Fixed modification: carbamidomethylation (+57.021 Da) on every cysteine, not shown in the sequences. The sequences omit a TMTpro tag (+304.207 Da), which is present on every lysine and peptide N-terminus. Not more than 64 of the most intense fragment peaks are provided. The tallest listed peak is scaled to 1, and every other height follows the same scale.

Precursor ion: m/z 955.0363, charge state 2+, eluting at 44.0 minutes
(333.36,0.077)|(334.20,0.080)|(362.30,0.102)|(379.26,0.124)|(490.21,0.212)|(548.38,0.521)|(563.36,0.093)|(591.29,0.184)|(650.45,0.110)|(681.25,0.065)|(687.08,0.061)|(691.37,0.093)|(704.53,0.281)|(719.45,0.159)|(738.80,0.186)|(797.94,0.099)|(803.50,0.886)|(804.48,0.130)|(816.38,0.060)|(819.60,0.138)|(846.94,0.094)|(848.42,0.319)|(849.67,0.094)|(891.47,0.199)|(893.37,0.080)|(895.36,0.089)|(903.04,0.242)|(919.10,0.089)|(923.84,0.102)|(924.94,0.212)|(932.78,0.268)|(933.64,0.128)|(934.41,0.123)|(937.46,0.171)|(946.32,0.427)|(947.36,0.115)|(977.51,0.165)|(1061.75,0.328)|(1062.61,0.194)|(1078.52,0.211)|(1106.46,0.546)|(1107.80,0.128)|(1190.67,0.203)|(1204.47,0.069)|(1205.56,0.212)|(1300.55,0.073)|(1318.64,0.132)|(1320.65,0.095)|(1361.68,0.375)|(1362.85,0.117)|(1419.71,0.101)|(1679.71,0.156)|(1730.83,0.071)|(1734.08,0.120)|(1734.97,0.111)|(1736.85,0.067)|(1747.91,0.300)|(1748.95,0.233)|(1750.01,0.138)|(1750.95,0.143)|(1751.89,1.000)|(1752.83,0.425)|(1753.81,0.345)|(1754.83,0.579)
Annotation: 548.38: y(2), 704.53: y(3), 803.50: y(4), 1061.75: y(6), 1190.67: y(7), 1318.64: y(8), 1419.71: y(9), 362.30: b(1), 490.21: b(2), 591.29: b(3), 719.45: b(4), 848.42: b(5), 977.51: b(6), 1106.46: b(7), 1205.56: b(8), 1361.68: b(9), 681.25: b(9)(2+), 1300.55: y(8)-H2O, 334.20: a(1), 563.36: a(3), 691.37: a(4), 1078.52: a(7), 946.32: precursor-H2O(2+), 804.48: y(4)+i, 1062.61: y(6)+i, 1362.85: b(9)+i
Proposed peptides:
  GQTQEEEVRPK (99%)
PTMs: only the fixed ones | Chemical formula: C69[13C]14H139N19[15N]4O27 | Matched intensity: 48% | Bond coverage: 9 of 10 | Protein: Protein CASC3 (CASC3, O15234) | Position in protein: 195-205 | Protein's organism: Homo sapiens

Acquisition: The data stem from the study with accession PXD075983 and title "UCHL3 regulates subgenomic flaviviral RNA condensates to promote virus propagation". Species of origin: Homo sapiens. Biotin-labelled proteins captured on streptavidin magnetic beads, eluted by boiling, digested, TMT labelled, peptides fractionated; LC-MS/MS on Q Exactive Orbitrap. The sample: strain: HEK293; material: streptavidin pulldown of cell lysate; extract: biotinylated proteins (BASU proximity labelling, streptavidin enrichment); mixed conditions: ZIKV sfRNA-BoxB or control RNA motif, Zika virus or mock infection. Digestion protease: trypsin. Measured on Q Exactive HF (CID). Fragment masses are of low resolution, good to about 0.5 m/z.